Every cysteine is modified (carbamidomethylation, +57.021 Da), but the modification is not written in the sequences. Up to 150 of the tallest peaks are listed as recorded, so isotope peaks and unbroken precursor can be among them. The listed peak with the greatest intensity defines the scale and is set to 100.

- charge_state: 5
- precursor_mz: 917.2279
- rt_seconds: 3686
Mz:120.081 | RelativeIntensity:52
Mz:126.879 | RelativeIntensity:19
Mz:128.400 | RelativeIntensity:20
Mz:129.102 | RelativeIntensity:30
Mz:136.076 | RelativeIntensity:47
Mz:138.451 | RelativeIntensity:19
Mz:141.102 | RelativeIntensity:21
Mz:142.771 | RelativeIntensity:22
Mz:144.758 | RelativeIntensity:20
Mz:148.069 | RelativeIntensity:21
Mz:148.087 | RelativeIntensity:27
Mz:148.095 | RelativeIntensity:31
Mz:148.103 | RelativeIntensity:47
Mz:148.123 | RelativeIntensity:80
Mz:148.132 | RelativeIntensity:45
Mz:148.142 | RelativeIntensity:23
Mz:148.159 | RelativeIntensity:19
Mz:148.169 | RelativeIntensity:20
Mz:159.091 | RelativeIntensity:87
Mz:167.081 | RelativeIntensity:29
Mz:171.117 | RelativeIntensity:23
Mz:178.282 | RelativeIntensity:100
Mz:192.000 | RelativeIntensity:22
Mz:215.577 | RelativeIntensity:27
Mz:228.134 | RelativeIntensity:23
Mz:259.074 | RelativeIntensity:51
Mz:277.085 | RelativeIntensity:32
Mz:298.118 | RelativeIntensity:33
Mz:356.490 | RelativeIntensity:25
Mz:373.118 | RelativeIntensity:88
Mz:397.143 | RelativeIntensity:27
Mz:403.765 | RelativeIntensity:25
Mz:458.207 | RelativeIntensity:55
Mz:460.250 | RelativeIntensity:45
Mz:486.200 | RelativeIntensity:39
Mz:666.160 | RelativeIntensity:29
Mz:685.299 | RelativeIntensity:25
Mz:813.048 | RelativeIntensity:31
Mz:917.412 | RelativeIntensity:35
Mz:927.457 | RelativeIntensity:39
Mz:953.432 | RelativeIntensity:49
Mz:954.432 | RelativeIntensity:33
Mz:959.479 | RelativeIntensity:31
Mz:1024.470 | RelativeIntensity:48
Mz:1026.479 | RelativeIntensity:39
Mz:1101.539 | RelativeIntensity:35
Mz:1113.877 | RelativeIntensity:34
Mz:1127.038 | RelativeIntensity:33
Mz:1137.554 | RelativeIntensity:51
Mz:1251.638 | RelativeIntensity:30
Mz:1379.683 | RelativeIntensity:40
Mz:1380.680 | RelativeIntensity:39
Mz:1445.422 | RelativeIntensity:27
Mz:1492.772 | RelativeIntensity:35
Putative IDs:
1. EM[Oxidation]NIADYDAELWQAMEQEKVRQEEHIELIASENYTSPR: low
Peak identities: b3-H2O (373.118), W immonium (159.091), y10 (1137.554), b2-H2O (259.074), y8 (953.432), y9 (1024.470), Y immonium (136.076), y4 (460.250), y12 (1379.683), b4-H2O (486.200), y12 M+1 (1380.680), y13 (1492.772), y8 M+1 (954.432), b2 (277.085)

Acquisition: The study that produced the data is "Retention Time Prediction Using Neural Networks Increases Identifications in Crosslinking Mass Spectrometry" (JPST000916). The biological source of the sample is Escherichia coli. Sample details: material: Fanconi anaemia monoubiquitin ligase complex; extract: SCX fractionation; fraction: SCX 25 to 28. For digestion, trypsin was used. The mass spectrometer used for acquisition was Q Exactive.